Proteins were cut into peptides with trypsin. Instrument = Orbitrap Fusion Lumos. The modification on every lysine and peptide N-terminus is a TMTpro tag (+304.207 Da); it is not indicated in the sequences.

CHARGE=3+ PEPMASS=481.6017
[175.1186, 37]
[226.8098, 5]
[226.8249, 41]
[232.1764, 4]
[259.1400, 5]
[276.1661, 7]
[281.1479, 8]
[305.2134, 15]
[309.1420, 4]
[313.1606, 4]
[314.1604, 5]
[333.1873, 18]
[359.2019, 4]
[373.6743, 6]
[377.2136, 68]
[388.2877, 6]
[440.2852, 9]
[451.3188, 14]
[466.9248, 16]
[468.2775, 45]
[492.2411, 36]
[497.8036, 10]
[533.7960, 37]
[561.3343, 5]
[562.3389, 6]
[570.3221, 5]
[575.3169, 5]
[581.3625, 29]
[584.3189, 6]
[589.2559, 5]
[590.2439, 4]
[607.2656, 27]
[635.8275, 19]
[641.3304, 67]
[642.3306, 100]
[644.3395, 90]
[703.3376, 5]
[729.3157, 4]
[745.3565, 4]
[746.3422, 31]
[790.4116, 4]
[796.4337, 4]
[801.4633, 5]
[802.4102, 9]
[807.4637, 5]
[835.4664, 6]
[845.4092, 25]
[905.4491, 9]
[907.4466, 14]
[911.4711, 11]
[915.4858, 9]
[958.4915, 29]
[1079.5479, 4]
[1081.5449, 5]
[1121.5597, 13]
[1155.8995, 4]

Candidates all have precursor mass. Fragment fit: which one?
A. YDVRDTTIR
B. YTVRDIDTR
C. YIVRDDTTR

Select C (YIVRDDTTR).

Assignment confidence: secure, 99%
Fragment matches: {"175.1186": "y1", "259.1400": "y2-17", "276.1661": "y2", "305.2134": "whole tag", "359.2019": "y3-18", "373.6743": "y6-17^2", "377.2136": "y3", "440.2852": "a1", "468.2775": "b1", "492.2411": "y4", "533.7960": "b6^2", "575.3169": "b7-18^2", "581.3625": "b2", "584.3189": "b7^2", "589.2559": "y5-18", "590.2439": "y5-17", "607.2656": "y5", "745.3565": "y6-18", "746.3422": "y6-17", "845.4092": "y7-17", "958.4915": "y8-17"}